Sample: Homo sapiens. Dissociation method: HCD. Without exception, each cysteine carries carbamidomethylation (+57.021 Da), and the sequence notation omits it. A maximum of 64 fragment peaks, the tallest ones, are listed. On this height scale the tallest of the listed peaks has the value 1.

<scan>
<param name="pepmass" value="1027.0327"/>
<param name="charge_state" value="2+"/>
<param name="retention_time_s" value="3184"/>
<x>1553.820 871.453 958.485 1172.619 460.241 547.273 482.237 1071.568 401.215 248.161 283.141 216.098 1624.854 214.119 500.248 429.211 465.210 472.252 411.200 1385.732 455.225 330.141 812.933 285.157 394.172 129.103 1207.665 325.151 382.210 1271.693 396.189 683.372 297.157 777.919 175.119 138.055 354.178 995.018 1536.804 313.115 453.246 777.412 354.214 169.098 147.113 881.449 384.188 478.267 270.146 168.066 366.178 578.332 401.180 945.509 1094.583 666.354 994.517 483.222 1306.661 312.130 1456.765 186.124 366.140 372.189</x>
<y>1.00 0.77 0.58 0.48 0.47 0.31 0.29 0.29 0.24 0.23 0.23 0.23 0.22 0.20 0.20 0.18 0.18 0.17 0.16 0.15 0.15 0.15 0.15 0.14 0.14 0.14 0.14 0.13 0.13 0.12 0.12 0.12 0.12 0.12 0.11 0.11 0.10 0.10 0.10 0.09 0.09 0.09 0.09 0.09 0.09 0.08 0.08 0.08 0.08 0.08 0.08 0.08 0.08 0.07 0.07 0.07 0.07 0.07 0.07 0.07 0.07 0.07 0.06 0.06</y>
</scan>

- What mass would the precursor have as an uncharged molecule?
  First m/z − 1.00728, then × 2: 2052.051 Da.

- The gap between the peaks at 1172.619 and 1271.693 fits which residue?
  The step is 99.074; valine (V) has residue mass 99.068 and matches it.

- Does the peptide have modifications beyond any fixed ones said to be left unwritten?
  No, there is none to report.

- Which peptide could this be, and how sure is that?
  SQGGVAPANVTLSPNLSPDTK, 99%

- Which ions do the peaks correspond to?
  129.103 is y1-H2O | 147.113 is y1 | 169.098 is int. AP | 186.124 is int. NV-CO | 214.119 is int. NV | 216.098 is b2 | 248.161 is y2 | 283.141 is int. PAN | 285.157 is int. ANV | 312.130 is b4-H2O | 313.115 is b4-NH3 | 330.141 is b4 | 354.178 is int. APAN | 382.210 is int. PANV | 401.215 is a5 | 411.200 is b5-H2O | 429.211 is b5 | 460.241 is y4 | 472.252 is a6 | 482.237 is b6-H2O | 483.222 is b6-NH3 | 500.248 is b6 | 547.273 is y5 | 777.412 is y15++ | 777.919 is y15++ iso1 | 812.933 is y16++ | 871.453 is y8 | 881.449 is b10 | 958.485 is y9 | 1071.568 is y10 | 1172.619 is y11 | 1271.693 is y12 | 1385.732 is y13 | 1456.765 is y14 | 1536.804 is y15-NH3 | 1553.820 is y15 | 1624.854 is y16